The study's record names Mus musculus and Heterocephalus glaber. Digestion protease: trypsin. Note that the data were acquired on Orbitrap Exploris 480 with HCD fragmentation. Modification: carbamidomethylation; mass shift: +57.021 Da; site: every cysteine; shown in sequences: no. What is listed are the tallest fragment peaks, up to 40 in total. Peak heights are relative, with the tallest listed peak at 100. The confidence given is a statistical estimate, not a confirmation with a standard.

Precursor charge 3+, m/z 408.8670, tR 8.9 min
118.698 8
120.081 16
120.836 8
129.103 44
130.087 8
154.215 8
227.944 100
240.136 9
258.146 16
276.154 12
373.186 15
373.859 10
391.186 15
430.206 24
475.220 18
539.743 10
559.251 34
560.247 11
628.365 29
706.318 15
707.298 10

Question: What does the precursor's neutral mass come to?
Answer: 1223.579 Da, i.e. (m/z − 1.00728) × 3.

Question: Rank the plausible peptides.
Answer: RTDGEFKDEK (99%)

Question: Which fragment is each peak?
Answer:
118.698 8 unassigned
120.081 16 immonium F
120.836 8 unassigned
129.103 44 y1-18
130.087 8 y1-17
154.215 8 unassigned
227.944 100 unassigned
240.136 9 unassigned
258.146 16 y2-18
276.154 12 y2
373.186 15 b3
373.859 10 unassigned
391.186 15 y3
430.206 24 b4
475.220 18 b8^2
539.743 10 b9^2
559.251 34 b5
560.247 11 unassigned
628.365 29 unassigned
706.318 15 b6
707.298 10 unassigned

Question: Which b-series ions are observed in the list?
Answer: b3, b4, b5, b6, b8 and b9.

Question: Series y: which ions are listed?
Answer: y2 and y3.

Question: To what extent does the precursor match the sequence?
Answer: The calculated m/z equals 408.8667; accordingly, the error equals +0.8 ppm.

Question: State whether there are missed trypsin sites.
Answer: Missed after R1 and K7; count 2.